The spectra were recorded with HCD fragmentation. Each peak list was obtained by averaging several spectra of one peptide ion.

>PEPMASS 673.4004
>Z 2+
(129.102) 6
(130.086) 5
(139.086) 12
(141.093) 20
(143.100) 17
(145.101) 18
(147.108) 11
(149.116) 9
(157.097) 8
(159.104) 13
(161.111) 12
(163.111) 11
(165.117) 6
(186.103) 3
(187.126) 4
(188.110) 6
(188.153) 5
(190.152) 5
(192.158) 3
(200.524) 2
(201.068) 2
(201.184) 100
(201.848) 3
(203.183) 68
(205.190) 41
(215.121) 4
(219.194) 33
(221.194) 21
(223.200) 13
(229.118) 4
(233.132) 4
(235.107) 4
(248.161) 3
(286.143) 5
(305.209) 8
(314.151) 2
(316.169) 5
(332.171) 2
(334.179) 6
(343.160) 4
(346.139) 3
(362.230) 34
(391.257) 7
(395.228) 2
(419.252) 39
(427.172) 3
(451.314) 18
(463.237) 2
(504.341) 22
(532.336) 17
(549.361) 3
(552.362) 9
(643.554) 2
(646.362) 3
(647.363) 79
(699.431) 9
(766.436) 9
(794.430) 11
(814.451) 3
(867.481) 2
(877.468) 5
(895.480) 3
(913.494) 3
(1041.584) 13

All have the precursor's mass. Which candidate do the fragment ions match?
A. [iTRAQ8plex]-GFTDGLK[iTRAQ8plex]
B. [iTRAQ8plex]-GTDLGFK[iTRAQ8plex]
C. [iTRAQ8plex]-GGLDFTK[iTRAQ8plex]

Candidate C: [iTRAQ8plex]-GGLDFTK[iTRAQ8plex]. Series b and y, matched ions: 4 for A, 3 for B and 10 for C.

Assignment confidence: 0.99
Fragment assignments: {"tag ion": 305.209, "b1": 362.230, "a2": 391.257, "b2": 419.252, "y1": 451.314, "a3": 504.341, "b3": 532.336, "y2": 552.362, "b4": 647.363, "y3": 699.431, "a5": 766.436, "b5": 794.430, "y4": 814.451, "a6": 867.481, "b6-H2O": 877.468, "b6": 895.480}